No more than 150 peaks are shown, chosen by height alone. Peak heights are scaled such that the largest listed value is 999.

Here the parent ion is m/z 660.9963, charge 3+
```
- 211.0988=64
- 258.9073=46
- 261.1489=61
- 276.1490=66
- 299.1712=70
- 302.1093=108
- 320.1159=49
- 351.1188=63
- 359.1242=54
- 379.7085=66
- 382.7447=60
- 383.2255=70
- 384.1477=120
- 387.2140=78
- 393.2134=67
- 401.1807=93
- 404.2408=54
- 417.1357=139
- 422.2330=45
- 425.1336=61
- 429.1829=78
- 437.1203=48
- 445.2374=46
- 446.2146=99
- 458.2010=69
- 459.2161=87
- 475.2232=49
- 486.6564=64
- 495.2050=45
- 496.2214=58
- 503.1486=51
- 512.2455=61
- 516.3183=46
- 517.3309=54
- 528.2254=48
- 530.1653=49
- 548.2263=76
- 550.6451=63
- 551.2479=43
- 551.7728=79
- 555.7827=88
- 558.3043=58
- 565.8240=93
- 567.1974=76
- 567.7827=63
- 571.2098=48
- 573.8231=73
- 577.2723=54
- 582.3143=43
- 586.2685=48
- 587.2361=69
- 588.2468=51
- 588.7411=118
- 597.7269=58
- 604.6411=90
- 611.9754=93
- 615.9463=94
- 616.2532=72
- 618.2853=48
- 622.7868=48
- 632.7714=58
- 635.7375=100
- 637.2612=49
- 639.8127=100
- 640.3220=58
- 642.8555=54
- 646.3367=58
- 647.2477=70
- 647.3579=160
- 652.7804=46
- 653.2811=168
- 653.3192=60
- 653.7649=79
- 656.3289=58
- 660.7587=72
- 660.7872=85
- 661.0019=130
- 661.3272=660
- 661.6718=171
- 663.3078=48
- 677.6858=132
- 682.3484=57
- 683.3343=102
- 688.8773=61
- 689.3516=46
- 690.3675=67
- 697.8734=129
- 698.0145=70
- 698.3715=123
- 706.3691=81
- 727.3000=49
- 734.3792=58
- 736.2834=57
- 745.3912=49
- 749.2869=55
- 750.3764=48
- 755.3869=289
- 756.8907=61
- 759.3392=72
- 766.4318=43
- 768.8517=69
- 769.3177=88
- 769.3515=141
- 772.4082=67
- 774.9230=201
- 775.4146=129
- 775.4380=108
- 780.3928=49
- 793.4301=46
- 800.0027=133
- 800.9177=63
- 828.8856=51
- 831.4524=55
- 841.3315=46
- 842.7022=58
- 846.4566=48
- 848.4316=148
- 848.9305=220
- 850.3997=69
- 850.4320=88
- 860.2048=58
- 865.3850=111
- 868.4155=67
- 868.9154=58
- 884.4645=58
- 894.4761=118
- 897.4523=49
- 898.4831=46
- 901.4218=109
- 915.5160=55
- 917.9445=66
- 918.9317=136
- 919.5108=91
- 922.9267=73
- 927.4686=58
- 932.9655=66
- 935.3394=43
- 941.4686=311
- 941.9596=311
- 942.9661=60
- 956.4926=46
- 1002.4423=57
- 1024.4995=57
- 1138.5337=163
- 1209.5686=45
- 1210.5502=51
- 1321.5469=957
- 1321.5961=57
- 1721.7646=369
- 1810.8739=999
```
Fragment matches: 276.1490 = y2, 404.2408 = y3, 417.1357 = internal-DWD, 517.3309 = y4, 573.8231 = y10(2+), 587.2361 = b5, 647.3579 = y11(2+), 661.0019 = precursor(3+), 688.8773 = y12-H2O(2+), 689.3516 = y12-NH3(2+), 697.8734 = y12(2+), 698.3715 = y12(2+)+i, 755.3869 = y13(2+), 775.4146 = y6, 846.4566 = y7, 848.4316 = y14(2+), 848.9305 = y14(2+)+i, 917.9445 = b16(2+), 932.9655 = y16-NH3(2+), 941.4686 = y16(2+), 1810.8739 = y15
Peptide matches:
- VADWDTFKATAEELKEK | firm, 99%
PTMs: none
Molecular formula: C89H137N21O30
Calculated monoisotopic mass: 1979.9840 Da
Precursor error: -8.5 ppm
Matched intensity: 23%
Backbone bonds with an ion: 13 of 16
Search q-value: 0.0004
Measured neutral mass: 1979.967 Da
Stretches of unproven order: K8-T10

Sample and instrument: Digestion enzyme: trypsin.